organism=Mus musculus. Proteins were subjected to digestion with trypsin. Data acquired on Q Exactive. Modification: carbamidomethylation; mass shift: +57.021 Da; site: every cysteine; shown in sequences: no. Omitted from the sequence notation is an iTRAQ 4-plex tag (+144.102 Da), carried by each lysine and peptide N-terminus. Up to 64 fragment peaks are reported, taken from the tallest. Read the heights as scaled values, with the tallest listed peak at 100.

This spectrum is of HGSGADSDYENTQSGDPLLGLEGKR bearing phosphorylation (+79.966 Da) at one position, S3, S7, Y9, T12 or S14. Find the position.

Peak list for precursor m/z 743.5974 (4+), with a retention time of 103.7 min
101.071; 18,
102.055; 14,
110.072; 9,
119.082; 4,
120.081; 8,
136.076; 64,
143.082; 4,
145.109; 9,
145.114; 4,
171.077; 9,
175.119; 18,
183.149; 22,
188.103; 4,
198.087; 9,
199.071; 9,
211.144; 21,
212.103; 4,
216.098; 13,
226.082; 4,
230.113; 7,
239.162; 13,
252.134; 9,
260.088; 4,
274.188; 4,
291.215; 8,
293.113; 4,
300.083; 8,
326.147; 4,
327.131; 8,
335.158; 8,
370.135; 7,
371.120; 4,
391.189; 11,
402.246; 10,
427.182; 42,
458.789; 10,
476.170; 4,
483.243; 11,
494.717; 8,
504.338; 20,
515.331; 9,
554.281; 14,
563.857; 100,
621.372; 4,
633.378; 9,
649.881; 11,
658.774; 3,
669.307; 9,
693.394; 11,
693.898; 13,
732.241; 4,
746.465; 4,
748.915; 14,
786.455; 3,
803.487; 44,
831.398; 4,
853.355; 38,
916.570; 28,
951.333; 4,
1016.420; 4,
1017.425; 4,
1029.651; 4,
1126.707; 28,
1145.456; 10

It is on S7, making the peptide HGSGADS(ph)DYENTQSGDPLLGLEGKR. The observation of b(8)++ at 476.170 and b(8) at 951.333 is consistent with S7 and inconsistent with Y9. With the modification on S7 there is a fit to b(4) at 483.243, b(5) at 554.281 and b(6) at 669.307; with it on S3 there is not. Looking at b(8)++ at 476.170 and b(8) at 951.333, the match is with S7, not with T12.

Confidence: almost certain, 99%
Marked peaks:
175.119 → y(1)
504.338 → y(3)
633.378 → y(4)
746.465 → y(5)
803.487 → y(6)
402.246 → y(6)++
916.570 → y(7)
458.789 → y(7)++
1029.651 → y(8)
515.331 → y(8)++
1126.707 → y(9)
563.857 → y(9)++
621.372 → y(10)++
649.881 → y(11)++
693.394 → y(12)++
483.243 → b(4)
554.281 → b(5)
669.307 → b(6)
335.158 → b(6)++
951.333 → b(8)
476.170 → b(8)++
786.455 → y(6)-NH3
748.915 → y(13)-NH3++
853.355 → b(8)-H3PO4
427.182 → b(8)-H3PO4++
1016.420 → b(9)-H3PO4
1145.456 → b(10)-H3PO4
183.149 → internal-PL-CO
188.103 → internal-NT-CO
198.087 → internal-NT-H2O
211.144 → internal-PL
212.103 → internal-TQ-H2O
216.098 → internal-NT
230.113 → internal-TQ
260.088 → internal-SGD
293.113 → internal-YE
101.071 → imm(Q)
102.055 → imm(E)
110.072 → imm(H)
136.076 → imm(Y)
145.109 → cleaved tag
693.898 → y(12)++ isotope
1017.425 → b(9)-H3PO4 isotope